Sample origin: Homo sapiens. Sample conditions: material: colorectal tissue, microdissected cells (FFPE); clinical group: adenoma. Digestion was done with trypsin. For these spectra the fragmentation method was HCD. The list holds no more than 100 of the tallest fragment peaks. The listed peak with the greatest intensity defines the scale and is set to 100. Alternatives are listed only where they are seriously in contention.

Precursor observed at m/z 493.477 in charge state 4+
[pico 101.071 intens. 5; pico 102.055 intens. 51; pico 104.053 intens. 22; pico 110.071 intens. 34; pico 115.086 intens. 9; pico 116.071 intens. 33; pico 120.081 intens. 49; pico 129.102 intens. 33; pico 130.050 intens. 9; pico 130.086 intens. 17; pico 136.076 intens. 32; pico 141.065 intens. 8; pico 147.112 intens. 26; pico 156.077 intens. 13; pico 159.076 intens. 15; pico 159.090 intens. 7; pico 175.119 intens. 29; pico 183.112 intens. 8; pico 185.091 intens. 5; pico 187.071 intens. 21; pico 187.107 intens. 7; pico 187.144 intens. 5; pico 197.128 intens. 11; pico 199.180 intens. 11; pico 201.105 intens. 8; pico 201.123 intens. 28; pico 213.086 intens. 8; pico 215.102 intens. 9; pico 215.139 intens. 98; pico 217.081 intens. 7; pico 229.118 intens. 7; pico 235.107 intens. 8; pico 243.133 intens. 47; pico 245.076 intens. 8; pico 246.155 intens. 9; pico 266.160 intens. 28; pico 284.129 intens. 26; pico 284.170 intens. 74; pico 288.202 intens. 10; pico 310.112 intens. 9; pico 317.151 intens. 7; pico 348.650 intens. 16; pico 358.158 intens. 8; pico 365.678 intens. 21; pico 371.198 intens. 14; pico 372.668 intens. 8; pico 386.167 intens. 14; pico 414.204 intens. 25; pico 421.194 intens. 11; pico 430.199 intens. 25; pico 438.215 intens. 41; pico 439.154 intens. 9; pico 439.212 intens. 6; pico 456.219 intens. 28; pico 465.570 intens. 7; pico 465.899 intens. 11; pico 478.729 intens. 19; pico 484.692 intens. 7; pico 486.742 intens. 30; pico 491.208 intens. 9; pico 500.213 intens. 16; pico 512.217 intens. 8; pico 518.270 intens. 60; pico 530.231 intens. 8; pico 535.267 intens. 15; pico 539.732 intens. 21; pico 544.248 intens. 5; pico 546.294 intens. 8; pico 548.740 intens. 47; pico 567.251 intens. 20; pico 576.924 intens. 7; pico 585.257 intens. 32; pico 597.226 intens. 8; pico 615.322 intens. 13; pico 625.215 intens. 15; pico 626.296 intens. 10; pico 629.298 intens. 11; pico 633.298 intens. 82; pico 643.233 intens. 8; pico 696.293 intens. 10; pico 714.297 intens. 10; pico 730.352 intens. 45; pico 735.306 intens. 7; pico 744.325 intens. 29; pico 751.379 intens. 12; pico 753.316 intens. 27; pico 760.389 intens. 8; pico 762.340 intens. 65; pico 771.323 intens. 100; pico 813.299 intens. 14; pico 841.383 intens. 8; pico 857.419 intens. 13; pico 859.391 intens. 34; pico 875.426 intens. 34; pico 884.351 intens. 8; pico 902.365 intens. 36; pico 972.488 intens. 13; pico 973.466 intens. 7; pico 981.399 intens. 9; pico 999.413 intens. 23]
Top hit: LEDFRVDPPMGEEGN[Deamidated]HK, confident, 99%
Chemical formula: C84H127N23O30S | Calculated mass: 1969.8840 Da | Cleavages seen: 12 of 16 | Organism: Homo sapiens | Residues the ladder does not order: L1-E2, F4-V6, G14-N15
Peaks accounted for:
102.055 immonium E
104.053 immonium M
110.071 immonium H
120.081 immonium F
129.102 y1-H2O+
130.086 y1-NH3+
147.112 y1+
159.076 internal GE-CO
185.091 internal DP-CO
187.071 internal GE
187.107 internal VD-CO
213.086 internal DP
215.102 internal VD
215.139 a2+
217.081 internal ED-CO
243.133 b2+
245.076 internal ED
266.160 y2-H2O+
284.129 y5-H2O++
284.170 y2+
310.112 internal GN[Deamidated]H
348.650 y6-H2O++
358.158 b3+
386.167 y7++
438.215 b7++
439.154 internal EGN[Deamidated]H
456.219 y4+
486.742 b8++
491.208 y9-H2O++
500.213 y9++
512.217 internal PPMGE
518.270 internal DFRV
535.267 b9++
539.732 y10-H2O++
548.740 y10++
567.251 y5-H2O+
576.924 y15+++
585.257 y5+
629.298 b11++
696.293 y6-H2O+
714.297 y6+
753.316 y7-H2O+
760.389 b6+
771.323 y7+
857.419 b7-H2O+
875.426 b7+
884.351 y8-H2O+
902.365 y8+
972.488 b8+
981.399 y9-H2O+
999.413 y9+